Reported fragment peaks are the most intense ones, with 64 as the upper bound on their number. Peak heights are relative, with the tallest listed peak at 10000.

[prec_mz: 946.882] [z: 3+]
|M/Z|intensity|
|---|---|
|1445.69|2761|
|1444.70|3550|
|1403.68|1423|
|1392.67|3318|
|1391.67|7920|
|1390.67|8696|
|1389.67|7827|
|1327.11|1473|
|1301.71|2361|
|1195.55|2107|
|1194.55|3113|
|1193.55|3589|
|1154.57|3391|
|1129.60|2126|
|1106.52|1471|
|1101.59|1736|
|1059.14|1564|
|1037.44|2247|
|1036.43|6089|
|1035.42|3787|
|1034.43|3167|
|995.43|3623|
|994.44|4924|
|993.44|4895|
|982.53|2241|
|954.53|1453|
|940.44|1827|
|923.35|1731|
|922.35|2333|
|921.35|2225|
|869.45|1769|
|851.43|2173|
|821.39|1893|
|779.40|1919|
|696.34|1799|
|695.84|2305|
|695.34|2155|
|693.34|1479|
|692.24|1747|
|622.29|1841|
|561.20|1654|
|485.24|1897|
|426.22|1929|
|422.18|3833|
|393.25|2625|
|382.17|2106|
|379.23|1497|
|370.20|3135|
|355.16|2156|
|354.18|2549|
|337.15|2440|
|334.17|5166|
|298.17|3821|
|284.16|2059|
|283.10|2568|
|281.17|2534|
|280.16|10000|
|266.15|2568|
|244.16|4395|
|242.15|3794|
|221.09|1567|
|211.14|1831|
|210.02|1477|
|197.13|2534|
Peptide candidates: no peptide assigned
Measured neutral mass: 2837.624 Da

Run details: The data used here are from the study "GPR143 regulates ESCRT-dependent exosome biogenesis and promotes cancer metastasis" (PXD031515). Species: Homo sapiens. Analysis was carried out on Q Exactive. Fragments were measured at unit resolution, so match them within 0.5 m/z.